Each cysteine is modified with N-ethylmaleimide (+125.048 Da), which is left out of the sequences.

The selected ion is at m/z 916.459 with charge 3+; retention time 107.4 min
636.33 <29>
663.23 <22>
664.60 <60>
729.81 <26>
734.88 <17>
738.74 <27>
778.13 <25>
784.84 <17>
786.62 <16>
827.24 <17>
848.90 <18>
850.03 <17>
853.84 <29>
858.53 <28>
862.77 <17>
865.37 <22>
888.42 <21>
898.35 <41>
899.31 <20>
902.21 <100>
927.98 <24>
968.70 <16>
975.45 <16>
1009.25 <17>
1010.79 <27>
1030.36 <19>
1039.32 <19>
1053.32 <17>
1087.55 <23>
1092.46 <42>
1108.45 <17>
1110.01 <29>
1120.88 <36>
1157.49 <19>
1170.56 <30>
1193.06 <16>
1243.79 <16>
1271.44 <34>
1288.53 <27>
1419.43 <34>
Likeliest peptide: VNMYQSLHTTLMGPSGQPFEIQIR (high)
Formula: C121H191N33O36S2
Calculated monoisotopic mass: 2746.3571 Da
Bond coverage: 10 of 23
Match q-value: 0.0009
Observed mass: 2746.355 Da
Order not fixed by the main ion series: V1-Y4, Q5-H8, P14-S15, P18-E20, I21-R24
What each peak is:
y7	902.21
y8	1030.36
y9	1087.55
y11	1271.44
y12^2	664.60
y14^2	786.62
y16^2	888.42
y20^2	1120.88
b11	1288.53
b12	1419.43
b13^2	738.74
b20^2	1110.01
y21-18^2	1193.06
y11^2 or b5	636.33

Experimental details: Peptides were generated by digestion with trypsin. Spectra from Orbitrap Fusion Lumos, fragmentation method CID. Expect fragment mass errors of up to 0.5 m/z.